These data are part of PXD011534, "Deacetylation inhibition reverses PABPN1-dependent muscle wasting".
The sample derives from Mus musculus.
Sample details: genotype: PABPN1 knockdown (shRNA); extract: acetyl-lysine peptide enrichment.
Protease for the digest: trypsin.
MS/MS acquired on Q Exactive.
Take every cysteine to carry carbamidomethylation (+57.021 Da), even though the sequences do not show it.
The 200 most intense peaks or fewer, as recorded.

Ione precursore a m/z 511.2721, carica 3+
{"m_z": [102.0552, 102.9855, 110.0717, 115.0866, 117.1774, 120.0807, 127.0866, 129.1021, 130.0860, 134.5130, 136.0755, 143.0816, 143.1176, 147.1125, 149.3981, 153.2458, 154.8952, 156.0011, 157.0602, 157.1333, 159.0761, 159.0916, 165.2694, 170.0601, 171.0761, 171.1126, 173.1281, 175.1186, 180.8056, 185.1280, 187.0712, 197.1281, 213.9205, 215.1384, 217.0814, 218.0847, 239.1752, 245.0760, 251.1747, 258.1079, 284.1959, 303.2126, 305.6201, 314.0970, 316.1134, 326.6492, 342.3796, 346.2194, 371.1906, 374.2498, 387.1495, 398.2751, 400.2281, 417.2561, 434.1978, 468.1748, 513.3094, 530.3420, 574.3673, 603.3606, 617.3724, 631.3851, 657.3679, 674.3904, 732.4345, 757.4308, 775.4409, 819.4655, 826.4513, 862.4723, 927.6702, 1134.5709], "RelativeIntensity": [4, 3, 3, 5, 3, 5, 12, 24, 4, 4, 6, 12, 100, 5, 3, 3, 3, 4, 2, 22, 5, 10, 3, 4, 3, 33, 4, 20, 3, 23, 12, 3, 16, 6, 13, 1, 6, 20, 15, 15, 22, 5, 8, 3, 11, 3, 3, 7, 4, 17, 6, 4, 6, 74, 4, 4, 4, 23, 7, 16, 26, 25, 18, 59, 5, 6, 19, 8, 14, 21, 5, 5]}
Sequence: GILAADESTGSIAK(+43.01)R 0.90
Chemical formula: C63H110N20O24; Theoretical neutral mass: 1530.8002 Da; Precursor mass error: -3.7 ppm; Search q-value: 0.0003; Residues the ladder does not order: G1-I2, A4-E7
Fragment annotation:
y1 175.1186
y2 346.2194
y3 417.2561
y4 530.3420
y5 617.3724
y6 674.3904
y7 775.4409
y8 862.4723
b2 171.1126
b3 284.1959
y3-NH3 400.2281
y4-NH3 513.3094
y6-NH3 657.3679
y7-H2O 757.4308
a2 143.1176
internal AA-CO 115.0866
internal AA 143.0816
internal LA-CO 157.1333
internal TG 159.0761
internal LA 185.1280
internal AD 187.0712
internal ES 217.0814
internal DE 245.0760
internal AAD 258.1079
internal ADE 316.1134
internal LAAD 371.1906
internal AADE 387.1495
imm(E) 102.0552
internal ES isotope 218.0847